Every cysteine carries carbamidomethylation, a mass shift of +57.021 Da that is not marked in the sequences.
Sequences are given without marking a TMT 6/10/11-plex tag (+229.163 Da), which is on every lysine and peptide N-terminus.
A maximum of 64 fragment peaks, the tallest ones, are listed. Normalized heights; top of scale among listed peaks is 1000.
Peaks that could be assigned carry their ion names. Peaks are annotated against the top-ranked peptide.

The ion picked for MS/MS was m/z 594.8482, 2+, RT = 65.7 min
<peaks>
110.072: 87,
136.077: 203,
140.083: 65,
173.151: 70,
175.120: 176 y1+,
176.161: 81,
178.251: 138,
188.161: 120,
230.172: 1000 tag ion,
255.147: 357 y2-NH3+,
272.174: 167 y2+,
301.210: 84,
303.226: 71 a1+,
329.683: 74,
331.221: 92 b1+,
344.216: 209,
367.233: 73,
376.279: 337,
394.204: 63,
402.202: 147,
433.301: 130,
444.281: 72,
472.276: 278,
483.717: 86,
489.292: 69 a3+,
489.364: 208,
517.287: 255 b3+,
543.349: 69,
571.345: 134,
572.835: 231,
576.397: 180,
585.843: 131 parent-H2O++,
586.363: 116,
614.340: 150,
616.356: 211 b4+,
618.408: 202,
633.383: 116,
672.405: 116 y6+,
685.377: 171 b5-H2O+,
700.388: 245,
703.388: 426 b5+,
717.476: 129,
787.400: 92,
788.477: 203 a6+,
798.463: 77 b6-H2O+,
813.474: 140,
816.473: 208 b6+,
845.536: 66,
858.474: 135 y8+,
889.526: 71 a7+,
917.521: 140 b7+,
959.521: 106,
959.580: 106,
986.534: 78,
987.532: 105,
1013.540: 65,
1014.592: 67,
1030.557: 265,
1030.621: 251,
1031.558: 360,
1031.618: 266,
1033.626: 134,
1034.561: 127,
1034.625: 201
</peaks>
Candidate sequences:
1. TGEVSLTPR	confident, 99%
PTMs: only the fixed ones | Share of listed intensity explained: 38% | Bond coverage: 7 of 8 | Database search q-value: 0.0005 | Precursor neutral mass: 1187.682 Da | Order taken from the database: G2-E3

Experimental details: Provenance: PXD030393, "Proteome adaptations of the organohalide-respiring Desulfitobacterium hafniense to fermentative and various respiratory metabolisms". Organism: Desulfitobacterium hafniense DCB-2. Experimental condition: strain: DCB-2; material: cells; extract: OFF-Gel peptide fraction; fraction: 05. Digest: trypsin. Acquired on Orbitrap Fusion Lumos with HCD.